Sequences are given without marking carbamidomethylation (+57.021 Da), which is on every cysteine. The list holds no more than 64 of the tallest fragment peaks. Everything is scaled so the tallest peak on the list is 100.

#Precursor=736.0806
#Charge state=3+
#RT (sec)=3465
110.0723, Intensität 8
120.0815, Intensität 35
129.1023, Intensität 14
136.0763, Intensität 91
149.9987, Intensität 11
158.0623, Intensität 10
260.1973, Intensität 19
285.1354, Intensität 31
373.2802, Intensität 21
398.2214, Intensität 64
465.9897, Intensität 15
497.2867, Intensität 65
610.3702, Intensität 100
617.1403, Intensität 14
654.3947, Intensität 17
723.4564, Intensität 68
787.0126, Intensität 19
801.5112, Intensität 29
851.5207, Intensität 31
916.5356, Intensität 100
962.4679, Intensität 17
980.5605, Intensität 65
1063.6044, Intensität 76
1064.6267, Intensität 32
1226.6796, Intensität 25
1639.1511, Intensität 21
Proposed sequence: FHLVLLQEYFDESLVLLK (prob. 0.99)
Molecular formula: C107H164N22O28
Monoisotopic mass: 2205.2085 Da
Matched intensity: 84%
Bonds covered: 12 of 17
Observed mass: 2205.220 Da
Residues whose order the peaks leave open: F1-H2, E12-V15, L17-K18
Assignments:
| m/z | ion |
|---|---|
| 260.1973 | y2 |
| 373.2802 | y3 |
| 801.5112 | y7 |
| 916.5356 | y8 |
| 1063.6044 | y9 |
| 1226.6796 | y10 |
| 285.1354 | b2 |
| 398.2214 | b3 |
| 497.2867 | b4 |
| 610.3702 | b5 |
| 723.4564 | b6 |
| 851.5207 | b7 |
| 980.5605 | b8 |
| 129.1023 | y1-H2O |
| 110.0723 | imm H |
| 120.0815 | imm F |
| 136.0763 | imm Y |

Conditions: The sample derives from Homo sapiens. Protein digestion was performed with trypsin. Fragmentation method: HCD.